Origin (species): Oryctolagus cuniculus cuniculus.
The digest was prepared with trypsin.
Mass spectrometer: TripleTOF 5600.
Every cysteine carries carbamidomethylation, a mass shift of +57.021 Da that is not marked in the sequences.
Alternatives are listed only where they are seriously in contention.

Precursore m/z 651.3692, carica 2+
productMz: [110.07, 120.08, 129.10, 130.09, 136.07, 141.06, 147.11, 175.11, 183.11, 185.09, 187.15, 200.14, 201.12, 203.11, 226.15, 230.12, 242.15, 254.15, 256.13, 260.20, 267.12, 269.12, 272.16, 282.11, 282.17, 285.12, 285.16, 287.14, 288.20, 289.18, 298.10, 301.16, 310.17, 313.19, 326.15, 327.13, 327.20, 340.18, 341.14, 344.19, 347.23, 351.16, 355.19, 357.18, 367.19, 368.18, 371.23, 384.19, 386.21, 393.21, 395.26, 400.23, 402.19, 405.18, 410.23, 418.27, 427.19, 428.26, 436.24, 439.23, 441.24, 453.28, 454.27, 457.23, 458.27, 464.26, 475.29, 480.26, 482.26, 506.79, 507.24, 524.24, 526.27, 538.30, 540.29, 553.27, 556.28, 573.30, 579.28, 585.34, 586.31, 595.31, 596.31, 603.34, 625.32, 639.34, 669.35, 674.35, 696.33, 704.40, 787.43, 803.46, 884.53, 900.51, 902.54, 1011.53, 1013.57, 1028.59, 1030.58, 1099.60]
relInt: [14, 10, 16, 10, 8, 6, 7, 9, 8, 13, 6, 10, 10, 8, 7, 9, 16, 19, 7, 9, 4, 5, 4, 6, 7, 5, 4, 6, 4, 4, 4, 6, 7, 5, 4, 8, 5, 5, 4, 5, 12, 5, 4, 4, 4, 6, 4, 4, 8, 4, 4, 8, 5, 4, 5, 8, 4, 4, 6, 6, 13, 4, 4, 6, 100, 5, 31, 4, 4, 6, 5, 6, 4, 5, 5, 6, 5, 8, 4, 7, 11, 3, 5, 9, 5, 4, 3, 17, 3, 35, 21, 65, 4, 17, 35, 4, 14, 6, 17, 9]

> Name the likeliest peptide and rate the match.
#1 GTIQVVTQGASLK - 90%

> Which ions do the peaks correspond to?
803.46 → y8+
902.54 → y9+
704.40 → y7+
475.29 → y5+
254.15 → b3-H2O+
1030.58 → y10+
129.10 → y1-H2O+
1013.57 → y10-NH3+
347.23 → y3+
586.31 → y6-NH3+
130.09 → y1-NH3+
603.34 → y6+
260.20 → y2+
386.21 → int(VTQG)
418.27 → y4+
585.34 → y6-H2O+
147.11 → y1+
506.79 → y10-H2O++
287.14 → int(TQG)
141.06 → b2-H2O+
269.12 → int(TQG-H2O)
327.20 → int(QVV)
482.26 → b5-NH3+
272.16 → b3+
884.53 → y9-H2O+